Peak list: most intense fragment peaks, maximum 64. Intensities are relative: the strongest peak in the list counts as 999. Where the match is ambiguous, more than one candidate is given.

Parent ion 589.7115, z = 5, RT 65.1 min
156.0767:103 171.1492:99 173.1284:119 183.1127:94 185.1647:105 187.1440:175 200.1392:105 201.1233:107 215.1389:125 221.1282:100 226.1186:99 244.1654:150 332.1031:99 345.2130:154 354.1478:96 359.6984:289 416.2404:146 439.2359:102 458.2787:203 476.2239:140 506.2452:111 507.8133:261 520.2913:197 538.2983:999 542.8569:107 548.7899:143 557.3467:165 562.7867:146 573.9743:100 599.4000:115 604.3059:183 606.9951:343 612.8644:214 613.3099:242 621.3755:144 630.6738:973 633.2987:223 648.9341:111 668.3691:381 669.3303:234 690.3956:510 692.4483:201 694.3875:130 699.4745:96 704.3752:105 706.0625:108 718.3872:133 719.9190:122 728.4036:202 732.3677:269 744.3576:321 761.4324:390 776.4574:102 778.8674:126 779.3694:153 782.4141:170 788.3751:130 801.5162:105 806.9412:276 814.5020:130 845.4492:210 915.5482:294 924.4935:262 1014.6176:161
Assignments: y2 at 244.1654, y3 at 345.2130, y6 at 699.4745, y7 at 814.5020, y8 at 915.5482, y8 2+ at 458.2787, y9 at 1014.6176, y9 2+ at 507.8133, y10 2+ at 557.3467, y11 2+ at 621.3755, y15 3+ at 573.9743, b8 2+ at 506.2452, b9 2+ at 562.7867, b10 2+ at 613.3099, b12 2+ at 744.3576, y11-NH3 2+ at 612.8644, b10-H2O 2+ at 604.3059, b13-H2O 2+ at 778.8674, b13-H2O 2+ 13C at 779.3694
Match: SQRKGFC(cam)FITFDSEQVVTDLLKTPK (confidence 99%)
Modifications: carbamidomethylation on C7 | Precursor error: +1.6 ppm | Intensity explained: 26% | Bond coverage: 12 of 24 | Protein match: RNA-binding protein squid (sqd, Q08473) | Position in protein: 174-198 | Precursor neutral mass: 2943.521 Da

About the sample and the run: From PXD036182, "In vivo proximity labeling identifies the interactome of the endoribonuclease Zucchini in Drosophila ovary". The biological source of the sample is Drosophila melanogaster. Conditions of this sample: material: ovary; genotype: transgenic Zucchini-TurboID; treatment: bait: Zucchini-TurboID; extract: streptavidin-enriched biotinylated peptides. Enzymatic digestion was performed using trypsin. Acquired on Orbitrap Eclipse with HCD.